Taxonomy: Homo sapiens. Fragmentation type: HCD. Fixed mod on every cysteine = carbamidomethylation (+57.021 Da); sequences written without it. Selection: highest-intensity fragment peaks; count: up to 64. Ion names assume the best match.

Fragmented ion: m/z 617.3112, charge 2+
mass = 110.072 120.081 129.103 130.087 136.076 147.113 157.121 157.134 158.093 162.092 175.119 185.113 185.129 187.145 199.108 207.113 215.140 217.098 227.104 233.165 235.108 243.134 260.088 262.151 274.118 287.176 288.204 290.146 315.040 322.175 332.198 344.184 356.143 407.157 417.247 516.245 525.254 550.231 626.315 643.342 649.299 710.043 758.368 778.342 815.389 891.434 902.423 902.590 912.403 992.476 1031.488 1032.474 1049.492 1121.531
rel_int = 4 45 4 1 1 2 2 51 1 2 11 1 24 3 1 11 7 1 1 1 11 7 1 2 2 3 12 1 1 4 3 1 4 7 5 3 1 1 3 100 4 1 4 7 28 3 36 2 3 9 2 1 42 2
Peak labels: y1 +R = 175.119, y2 +I = 288.204, y3 +E = 417.247, y5 +PE = 643.342, y5^2 = 322.175, y6 +D = 758.368, y7 +G = 815.389, y8 +S = 902.423, y9 +F = 1049.492, y9^2 = 525.254, b2 +AI = 185.129, b3 +F = 332.198, y1-NH3 = 158.093, y5-NH3 = 626.315, y9-H2O = 1031.488, y9-NH3 = 1032.474, y9-H2O^2 = 516.245, a2 = 157.134, PE-CO internal = 199.108, FS-CO internal = 207.113, EI-CO internal = 215.140, FS-H2O internal = 217.098, PE internal = 227.104, FS internal = 235.108, EI internal = 243.134, SGD internal = 260.088, FSGD internal = 407.157, immonium F = 120.081
Best candidate: AIFSGDPEEIR [0.99]
PTMs: none | Monoisotopic mass: 1232.6037 Da | Protein match: Serine/threonine-protein phosphatase 6 regulatory ankyrin repeat subunit B (ANKRD44, Q8N8A2) | Protein positions: 15-25